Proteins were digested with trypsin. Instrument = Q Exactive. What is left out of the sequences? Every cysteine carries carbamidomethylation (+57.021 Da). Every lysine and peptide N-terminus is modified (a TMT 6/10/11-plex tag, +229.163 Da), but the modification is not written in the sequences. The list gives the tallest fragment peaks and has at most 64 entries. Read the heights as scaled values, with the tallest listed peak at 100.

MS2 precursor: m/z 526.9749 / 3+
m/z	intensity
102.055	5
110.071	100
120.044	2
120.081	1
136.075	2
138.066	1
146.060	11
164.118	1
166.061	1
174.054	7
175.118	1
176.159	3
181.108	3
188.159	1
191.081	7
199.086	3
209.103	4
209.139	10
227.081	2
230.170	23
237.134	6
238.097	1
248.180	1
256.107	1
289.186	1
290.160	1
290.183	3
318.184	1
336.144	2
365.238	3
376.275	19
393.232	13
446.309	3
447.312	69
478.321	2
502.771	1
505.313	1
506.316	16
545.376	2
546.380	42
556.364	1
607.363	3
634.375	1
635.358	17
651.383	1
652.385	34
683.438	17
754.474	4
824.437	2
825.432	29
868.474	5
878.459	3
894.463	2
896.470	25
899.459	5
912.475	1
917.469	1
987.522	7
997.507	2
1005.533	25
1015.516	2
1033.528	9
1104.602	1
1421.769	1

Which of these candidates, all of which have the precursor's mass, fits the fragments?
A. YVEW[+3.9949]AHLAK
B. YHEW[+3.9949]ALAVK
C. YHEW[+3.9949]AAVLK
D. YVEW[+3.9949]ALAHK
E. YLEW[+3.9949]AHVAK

E - YLEW[+3.9949]AHVAK.

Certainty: 0.90
Annotated peaks: 110.071 -> imm(H); 447.312 -> y2+; 546.380 -> y3+; 825.432 -> b4+; 1005.533 -> a6+; 896.470 -> b5+; 230.170 -> tag ion; 376.275 -> y1+; 683.438 -> y4+; 635.358 -> b3+; 506.316 -> b2+; 393.232 -> b1+; 209.139 -> HV-CO internal; 1033.528 -> b6+; 237.134 -> HV internal; 868.474 -> a5+; 102.055 -> imm(E); 754.474 -> y5+; 209.103 -> AH internal; 181.108 -> AH-CO internal; 365.238 -> a1+; 607.363 -> a3+; 878.459 -> b5-H2O+; 1015.516 -> b6-H2O+; 478.321 -> a2+; 136.075 -> imm(Y)